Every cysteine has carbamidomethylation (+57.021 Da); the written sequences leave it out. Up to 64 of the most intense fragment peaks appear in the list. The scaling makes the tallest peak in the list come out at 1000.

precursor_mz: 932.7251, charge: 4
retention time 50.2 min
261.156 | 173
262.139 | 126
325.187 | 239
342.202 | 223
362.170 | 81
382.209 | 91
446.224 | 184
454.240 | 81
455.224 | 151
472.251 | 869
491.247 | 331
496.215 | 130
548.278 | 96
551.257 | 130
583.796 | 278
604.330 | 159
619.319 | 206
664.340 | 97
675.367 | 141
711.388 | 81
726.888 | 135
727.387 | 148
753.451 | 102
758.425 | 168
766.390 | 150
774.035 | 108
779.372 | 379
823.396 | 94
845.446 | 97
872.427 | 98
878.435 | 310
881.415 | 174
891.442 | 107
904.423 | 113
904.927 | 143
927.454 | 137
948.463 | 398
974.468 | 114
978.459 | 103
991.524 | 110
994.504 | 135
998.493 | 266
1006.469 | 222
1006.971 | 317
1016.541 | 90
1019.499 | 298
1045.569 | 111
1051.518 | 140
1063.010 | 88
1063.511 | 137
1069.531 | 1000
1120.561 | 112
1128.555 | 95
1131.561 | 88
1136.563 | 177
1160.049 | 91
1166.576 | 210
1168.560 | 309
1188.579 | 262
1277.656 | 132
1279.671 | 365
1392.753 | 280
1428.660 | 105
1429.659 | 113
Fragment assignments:
mz,ion
261.16,y3
325.19,IPN internal
362.17,b3
382.21,PNLG internal
455.22,y5-NH3
472.25,y5
583.80,b11 2+
619.32,y6
711.39,b6
766.39,y7
779.37,y22 3+
872.43,y17-CH4SO 2+
881.42,y8
904.42,y17 2+
904.93,y17 2+ iso1
927.45,b8
974.47,y19-CH4SO 2+
994.50,y9
998.49,b9
1006.47,y19 2+
1006.97,y19 2+ iso1
1051.52,b10-H2O
1063.01,y20 2+
1063.51,y20 2+ iso1
1069.53,b10
1131.56,y10
1136.56,y22-CH4SO 2+
1160.05,y22-NH3 2+
1166.58,b11
1168.56,y22 2+
1188.58,y11
1279.67,b12
1392.75,b13
Peptide: FVDVIHTDAAPIIPNLGFGM[Oxidation]SQTVGHLDFFPNGGK (99%)
Modified residues: oxidation on M20 | Elemental formula: C171H255N43O49S | Monoisotopic mass: 3726.8505 Da | Explained intensity: 62% | Cleavages seen: 19 of 34 | Neutral mass: 3726.871 Da | Order not fixed by the main ion series: F1-D3, V4-H6, T7-D8, P14-N15, G17-F18, G19-V24, P31-N32, G33-K35

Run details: Proteolytic enzyme: trypsin. Spectra from Q Exactive, fragmentation method HCD.